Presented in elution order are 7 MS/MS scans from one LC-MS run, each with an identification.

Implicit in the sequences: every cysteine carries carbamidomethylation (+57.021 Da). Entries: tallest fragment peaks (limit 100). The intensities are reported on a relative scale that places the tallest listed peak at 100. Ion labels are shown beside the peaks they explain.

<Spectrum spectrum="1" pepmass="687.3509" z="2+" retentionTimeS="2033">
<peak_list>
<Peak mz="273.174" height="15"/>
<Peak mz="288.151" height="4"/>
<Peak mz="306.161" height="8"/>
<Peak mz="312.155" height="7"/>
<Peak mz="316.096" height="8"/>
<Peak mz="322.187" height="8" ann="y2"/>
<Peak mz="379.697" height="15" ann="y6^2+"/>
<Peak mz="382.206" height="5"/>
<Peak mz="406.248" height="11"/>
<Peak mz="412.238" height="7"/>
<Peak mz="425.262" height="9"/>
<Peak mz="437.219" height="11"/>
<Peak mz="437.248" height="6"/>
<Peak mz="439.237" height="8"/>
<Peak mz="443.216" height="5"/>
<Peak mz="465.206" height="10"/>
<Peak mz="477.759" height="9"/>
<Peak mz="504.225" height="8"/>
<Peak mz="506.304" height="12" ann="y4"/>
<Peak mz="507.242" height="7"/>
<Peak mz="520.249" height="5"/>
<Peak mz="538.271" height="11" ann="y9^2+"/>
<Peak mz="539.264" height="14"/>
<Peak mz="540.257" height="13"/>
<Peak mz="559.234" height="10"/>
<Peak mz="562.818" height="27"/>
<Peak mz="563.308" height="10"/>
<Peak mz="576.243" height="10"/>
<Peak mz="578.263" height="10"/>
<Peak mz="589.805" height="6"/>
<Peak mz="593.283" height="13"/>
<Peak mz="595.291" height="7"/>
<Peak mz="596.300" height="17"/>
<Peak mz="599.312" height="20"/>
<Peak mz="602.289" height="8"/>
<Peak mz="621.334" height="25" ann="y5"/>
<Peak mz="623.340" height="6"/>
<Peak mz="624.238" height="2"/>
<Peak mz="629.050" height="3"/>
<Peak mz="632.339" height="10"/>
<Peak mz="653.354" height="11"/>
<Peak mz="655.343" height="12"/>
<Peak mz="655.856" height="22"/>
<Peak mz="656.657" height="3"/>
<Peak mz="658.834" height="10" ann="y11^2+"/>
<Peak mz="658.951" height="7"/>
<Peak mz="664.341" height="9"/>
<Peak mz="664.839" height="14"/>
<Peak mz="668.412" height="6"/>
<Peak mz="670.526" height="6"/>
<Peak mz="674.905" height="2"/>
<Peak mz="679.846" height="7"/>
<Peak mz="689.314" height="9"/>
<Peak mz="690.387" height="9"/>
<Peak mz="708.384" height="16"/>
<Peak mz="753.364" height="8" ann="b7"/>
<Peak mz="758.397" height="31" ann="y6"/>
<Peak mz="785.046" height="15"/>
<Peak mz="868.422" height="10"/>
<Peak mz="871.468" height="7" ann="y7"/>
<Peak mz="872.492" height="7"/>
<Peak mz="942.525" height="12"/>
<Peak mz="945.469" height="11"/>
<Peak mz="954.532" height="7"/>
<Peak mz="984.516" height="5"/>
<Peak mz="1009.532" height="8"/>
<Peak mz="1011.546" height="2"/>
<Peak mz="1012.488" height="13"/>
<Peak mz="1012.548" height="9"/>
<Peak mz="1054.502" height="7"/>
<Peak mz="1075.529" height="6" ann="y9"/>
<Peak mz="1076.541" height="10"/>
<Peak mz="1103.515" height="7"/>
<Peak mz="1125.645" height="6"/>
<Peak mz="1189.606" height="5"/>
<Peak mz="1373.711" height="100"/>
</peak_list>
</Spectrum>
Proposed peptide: GQIGM[Oxidation]LHDALFR (confident, 99%)
From protein: Conserved hypothetical cytosolic protein (CCNA_01139, A0A0H3C6K4)

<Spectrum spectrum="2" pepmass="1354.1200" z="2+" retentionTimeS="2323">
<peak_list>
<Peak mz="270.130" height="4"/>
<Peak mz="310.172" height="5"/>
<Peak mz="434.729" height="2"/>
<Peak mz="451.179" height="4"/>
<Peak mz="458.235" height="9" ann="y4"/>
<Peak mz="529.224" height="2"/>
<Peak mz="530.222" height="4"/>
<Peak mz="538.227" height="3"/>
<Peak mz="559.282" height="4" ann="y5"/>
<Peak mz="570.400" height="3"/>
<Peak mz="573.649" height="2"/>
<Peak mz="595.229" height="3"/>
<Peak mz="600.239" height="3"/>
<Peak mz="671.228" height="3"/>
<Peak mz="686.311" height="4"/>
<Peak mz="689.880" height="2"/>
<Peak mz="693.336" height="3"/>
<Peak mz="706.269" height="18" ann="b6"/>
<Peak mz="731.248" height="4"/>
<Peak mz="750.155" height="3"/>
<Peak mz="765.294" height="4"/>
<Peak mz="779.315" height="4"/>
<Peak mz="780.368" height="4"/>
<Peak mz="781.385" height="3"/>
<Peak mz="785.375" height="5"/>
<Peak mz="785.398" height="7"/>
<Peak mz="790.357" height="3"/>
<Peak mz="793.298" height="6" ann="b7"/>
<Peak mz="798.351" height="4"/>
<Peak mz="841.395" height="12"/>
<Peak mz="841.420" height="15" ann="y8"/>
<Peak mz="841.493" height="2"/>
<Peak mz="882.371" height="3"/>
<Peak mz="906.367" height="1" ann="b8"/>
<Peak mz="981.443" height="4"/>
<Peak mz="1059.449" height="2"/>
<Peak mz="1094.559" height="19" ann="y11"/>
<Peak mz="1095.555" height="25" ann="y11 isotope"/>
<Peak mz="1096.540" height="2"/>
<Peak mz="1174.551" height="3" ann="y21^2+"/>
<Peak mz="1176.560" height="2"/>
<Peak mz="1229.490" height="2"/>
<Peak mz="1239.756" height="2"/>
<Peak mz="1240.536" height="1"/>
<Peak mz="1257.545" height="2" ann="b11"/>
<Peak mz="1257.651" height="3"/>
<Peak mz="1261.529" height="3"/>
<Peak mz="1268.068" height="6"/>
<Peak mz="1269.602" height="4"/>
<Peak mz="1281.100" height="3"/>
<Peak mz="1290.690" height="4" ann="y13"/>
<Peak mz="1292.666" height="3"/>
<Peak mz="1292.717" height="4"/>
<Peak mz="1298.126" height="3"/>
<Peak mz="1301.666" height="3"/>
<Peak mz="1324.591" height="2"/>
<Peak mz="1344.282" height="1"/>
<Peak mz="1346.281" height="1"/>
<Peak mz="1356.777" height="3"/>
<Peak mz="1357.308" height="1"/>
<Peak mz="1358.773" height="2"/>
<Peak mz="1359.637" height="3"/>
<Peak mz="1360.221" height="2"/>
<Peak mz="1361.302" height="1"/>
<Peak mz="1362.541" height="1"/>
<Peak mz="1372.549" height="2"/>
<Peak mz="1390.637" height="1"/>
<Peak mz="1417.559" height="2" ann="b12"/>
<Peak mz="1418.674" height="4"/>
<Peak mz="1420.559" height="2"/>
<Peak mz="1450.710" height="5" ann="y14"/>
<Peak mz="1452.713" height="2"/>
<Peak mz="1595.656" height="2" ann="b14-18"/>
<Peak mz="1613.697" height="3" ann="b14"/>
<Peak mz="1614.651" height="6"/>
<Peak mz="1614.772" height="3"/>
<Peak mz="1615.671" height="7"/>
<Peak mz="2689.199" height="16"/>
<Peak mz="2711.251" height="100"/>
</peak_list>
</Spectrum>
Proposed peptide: SSGQCWSITSYCPVPGVGPQTPADR (fairly confident, 90%)
From protein: 3-hydroxyisobutyrate dehydrogenase (CCNA_01416, A0A0H3C9B4)

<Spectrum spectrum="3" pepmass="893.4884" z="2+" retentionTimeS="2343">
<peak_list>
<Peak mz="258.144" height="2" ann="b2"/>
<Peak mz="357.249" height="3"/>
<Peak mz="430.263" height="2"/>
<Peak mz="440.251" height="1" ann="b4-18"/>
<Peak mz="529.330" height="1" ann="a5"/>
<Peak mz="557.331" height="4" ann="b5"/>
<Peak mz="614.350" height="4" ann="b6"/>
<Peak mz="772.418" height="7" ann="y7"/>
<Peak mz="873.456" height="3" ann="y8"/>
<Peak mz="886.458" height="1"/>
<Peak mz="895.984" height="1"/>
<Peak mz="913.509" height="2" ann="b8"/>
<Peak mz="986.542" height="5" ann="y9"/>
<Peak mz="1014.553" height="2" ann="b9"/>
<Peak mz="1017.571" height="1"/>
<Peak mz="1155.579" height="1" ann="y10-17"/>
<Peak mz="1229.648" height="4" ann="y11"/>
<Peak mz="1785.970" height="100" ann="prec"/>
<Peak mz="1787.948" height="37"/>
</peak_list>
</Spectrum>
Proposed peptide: KETVVGWLTPQAGMIR (fairly confident, 90%)
From protein: Type I secretion protein CdzB, adaptor (cdzB, A0A0H3C5E3)

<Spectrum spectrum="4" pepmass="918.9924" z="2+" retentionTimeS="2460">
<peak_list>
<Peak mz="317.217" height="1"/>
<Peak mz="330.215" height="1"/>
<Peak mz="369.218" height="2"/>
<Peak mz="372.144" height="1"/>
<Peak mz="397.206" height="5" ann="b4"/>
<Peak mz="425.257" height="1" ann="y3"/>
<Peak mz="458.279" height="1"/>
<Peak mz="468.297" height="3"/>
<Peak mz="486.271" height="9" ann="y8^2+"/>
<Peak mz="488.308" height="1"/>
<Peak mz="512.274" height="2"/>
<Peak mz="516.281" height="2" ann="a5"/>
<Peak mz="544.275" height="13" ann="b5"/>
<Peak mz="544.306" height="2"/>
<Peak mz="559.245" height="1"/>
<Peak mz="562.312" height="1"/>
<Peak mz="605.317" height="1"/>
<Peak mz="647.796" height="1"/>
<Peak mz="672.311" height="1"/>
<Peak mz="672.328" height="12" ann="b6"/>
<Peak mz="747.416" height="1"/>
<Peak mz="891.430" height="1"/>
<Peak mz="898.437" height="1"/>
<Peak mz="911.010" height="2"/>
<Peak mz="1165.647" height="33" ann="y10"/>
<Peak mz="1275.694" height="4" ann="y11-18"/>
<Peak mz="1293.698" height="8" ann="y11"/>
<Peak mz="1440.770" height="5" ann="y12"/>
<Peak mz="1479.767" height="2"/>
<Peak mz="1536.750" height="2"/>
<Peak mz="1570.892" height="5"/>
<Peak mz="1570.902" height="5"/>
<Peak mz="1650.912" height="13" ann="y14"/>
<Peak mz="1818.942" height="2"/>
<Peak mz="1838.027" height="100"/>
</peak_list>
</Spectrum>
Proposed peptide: ADPLFQPPLNATFIHR (fairly confident, 90%)
From protein: DNA mismatch repair protein MutS (mutS, Q9AC54)

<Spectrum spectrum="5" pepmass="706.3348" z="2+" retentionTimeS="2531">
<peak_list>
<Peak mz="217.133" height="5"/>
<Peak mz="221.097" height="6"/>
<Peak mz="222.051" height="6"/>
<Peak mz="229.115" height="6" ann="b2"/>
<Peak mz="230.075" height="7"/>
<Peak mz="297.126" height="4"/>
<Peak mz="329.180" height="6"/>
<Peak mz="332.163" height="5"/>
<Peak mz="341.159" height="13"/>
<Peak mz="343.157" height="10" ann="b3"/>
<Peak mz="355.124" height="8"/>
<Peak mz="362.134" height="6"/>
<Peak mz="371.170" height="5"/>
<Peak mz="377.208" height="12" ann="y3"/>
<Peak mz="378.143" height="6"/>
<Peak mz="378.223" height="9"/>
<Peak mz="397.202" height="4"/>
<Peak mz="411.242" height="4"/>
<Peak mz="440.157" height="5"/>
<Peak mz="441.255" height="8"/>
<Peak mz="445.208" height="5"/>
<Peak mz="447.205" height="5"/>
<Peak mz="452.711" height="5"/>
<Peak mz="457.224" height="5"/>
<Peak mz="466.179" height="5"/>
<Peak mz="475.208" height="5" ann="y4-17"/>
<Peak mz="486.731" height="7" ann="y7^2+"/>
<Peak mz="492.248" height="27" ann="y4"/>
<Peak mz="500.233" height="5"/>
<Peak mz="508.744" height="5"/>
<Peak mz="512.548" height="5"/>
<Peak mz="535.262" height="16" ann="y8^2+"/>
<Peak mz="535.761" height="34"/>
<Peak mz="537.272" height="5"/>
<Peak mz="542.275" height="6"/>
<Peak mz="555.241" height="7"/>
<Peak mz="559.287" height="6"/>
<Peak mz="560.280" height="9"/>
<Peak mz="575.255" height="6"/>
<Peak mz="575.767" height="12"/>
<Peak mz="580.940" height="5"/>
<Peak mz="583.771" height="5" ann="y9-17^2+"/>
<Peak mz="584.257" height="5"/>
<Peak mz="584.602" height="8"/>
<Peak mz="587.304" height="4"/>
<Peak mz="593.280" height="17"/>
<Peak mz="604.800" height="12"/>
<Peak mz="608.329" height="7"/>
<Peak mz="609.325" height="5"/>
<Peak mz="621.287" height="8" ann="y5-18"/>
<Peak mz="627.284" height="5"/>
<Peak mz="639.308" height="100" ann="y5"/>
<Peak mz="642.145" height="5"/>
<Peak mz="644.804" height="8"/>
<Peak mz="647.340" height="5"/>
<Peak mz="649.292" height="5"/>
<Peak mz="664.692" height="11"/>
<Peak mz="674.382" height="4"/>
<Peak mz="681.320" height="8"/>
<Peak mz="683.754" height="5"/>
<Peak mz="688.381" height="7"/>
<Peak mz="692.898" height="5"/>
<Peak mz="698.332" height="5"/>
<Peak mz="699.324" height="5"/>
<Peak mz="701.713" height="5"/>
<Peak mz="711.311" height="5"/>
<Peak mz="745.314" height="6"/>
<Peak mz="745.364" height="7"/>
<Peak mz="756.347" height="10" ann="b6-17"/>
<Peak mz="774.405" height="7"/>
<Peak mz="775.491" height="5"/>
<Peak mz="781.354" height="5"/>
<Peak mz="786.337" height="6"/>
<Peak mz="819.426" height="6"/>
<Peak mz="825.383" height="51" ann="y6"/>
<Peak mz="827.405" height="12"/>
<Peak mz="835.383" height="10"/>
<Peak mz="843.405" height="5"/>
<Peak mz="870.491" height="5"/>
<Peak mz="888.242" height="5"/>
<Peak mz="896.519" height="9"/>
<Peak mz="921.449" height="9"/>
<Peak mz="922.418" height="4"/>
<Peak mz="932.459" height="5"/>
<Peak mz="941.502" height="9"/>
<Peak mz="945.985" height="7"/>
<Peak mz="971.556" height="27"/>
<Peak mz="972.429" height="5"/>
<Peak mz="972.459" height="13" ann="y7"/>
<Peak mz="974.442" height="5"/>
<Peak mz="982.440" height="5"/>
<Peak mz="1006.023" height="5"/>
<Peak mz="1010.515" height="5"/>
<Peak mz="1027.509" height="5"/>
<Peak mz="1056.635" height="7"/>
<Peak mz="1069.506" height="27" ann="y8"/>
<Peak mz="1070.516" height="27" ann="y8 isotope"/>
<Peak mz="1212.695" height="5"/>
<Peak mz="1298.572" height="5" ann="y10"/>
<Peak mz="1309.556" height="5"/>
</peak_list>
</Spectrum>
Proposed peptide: LDNPFWFDTTR (confident, 99%)
From protein: histidine kinase (CCNA_03027, A0A0H3CDR0)

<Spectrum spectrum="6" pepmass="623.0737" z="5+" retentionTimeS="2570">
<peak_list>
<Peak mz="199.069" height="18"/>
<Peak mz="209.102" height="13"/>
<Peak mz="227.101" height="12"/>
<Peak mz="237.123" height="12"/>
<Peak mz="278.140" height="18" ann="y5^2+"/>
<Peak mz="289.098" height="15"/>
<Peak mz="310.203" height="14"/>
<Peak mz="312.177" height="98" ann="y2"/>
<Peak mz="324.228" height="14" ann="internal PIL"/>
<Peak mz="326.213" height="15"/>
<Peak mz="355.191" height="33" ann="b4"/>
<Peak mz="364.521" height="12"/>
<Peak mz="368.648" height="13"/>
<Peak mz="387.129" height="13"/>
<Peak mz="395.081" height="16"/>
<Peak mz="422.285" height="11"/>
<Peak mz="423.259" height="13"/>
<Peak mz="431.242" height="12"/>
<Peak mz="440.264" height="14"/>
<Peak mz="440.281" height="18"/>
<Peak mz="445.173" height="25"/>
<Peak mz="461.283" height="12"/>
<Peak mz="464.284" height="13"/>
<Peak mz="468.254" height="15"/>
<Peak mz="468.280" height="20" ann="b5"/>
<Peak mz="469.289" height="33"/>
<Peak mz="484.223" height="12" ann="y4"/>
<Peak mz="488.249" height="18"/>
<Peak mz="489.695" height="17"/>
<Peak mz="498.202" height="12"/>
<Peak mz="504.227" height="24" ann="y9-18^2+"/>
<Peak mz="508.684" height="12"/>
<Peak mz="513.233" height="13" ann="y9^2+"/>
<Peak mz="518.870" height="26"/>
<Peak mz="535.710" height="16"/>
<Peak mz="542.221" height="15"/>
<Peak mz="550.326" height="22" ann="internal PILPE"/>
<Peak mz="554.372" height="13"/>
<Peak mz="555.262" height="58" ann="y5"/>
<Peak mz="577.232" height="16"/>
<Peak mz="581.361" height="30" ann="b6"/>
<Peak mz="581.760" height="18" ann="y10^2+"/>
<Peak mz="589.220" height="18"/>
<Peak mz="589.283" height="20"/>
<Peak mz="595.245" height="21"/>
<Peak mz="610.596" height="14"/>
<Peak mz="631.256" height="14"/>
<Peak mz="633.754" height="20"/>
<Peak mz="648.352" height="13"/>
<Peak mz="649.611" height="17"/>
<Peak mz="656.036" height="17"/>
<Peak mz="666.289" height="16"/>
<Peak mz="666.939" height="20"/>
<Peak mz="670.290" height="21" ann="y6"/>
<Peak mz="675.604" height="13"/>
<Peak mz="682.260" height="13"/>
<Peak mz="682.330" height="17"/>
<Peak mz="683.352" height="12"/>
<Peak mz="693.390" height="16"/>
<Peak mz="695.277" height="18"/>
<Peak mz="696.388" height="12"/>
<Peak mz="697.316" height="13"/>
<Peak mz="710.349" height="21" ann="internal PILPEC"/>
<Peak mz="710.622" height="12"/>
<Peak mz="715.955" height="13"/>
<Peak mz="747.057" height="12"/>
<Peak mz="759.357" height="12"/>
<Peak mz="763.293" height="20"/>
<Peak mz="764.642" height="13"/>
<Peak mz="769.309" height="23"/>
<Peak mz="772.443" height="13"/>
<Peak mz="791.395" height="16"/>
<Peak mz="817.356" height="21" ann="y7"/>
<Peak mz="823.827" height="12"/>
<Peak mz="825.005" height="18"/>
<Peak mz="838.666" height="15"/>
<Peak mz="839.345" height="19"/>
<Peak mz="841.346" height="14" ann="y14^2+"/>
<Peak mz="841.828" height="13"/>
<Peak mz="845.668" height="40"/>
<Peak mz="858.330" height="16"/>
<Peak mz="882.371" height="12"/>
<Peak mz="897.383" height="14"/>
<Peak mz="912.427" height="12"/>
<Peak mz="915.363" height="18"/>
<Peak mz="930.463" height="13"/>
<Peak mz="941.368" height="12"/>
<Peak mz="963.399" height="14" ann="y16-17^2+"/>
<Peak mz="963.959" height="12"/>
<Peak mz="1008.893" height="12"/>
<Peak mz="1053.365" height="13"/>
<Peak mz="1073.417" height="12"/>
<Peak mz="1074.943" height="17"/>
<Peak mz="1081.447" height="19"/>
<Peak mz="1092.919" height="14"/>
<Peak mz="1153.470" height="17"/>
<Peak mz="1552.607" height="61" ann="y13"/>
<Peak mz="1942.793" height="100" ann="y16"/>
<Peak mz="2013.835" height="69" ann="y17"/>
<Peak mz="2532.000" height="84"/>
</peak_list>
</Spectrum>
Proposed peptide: TGVPILPECMANFECETHHAFDAGDHR (confident, 99%)
From protein: FMN reductase (CCNA_02358, A0A0H3CAG3)

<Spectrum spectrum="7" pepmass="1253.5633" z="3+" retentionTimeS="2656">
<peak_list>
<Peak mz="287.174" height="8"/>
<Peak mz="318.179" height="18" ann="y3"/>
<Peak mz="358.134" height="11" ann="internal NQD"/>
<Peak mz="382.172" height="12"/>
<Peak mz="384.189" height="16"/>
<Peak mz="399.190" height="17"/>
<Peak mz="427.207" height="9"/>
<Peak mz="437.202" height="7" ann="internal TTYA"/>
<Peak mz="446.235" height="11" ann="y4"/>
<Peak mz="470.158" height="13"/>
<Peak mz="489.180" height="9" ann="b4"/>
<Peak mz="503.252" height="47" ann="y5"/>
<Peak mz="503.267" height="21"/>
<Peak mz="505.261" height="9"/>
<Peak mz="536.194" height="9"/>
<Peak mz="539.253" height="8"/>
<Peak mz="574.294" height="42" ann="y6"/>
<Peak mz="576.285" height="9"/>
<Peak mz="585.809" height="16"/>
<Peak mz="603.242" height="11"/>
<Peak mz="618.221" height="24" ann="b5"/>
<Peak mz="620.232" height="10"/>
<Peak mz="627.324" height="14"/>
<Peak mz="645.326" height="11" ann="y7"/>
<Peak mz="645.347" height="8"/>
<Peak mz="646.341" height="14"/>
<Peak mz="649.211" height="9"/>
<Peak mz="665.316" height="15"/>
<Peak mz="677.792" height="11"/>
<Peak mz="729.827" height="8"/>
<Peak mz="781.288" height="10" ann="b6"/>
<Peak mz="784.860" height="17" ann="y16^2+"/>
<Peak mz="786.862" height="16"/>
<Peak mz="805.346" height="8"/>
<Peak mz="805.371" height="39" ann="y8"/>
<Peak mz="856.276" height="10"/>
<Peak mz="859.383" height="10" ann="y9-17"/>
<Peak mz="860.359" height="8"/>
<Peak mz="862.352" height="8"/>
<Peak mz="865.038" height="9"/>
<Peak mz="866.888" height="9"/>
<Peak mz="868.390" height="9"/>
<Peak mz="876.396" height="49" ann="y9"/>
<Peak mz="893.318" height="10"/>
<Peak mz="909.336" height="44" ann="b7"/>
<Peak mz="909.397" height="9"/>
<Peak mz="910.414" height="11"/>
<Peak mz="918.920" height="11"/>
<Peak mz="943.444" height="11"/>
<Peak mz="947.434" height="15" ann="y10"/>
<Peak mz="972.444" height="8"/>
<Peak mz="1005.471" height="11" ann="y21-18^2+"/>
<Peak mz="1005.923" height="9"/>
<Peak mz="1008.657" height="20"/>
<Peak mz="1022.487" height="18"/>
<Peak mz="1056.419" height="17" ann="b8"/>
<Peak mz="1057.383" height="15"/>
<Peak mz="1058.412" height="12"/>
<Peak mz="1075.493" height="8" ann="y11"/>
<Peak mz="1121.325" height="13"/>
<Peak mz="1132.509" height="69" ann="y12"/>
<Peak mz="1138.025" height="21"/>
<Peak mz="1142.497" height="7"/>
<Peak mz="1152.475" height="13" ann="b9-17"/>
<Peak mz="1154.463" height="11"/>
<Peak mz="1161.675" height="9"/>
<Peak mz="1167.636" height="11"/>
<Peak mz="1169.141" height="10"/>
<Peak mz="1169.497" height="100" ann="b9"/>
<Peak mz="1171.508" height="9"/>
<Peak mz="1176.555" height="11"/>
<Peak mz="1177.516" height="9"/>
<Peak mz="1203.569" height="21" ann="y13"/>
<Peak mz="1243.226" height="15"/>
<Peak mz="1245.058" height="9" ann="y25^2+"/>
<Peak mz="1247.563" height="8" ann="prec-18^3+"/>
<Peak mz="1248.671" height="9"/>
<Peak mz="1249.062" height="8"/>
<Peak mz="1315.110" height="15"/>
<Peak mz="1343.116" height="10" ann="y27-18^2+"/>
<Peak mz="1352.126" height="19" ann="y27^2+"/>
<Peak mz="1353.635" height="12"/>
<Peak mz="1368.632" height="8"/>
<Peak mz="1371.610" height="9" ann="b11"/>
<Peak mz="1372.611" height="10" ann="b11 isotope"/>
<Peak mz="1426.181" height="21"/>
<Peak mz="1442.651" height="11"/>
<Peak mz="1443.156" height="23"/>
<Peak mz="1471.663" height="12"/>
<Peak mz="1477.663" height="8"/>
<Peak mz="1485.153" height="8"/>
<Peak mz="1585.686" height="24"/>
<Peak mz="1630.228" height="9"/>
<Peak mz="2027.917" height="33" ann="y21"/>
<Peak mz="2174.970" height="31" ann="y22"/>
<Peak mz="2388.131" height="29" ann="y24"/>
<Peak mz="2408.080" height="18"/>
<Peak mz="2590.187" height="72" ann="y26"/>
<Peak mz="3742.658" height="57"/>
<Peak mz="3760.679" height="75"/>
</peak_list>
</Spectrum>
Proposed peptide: MNQDEYQFITTNVFSGSDLTTYAGQAACAAGQNGK (confident, 99%)
From protein: Cytochrome c family protein (CCNA_00593, A0A0H3C5U3)

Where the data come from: Source species: Caulobacter vibrioides NA1000. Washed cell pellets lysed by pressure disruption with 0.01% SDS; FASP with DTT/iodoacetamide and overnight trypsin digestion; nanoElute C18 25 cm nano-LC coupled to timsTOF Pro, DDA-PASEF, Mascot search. Conditions of this sample: strain: NA1000; material: whole cells. The sample was digested using trypsin. MS/MS acquired on timsTOF Pro.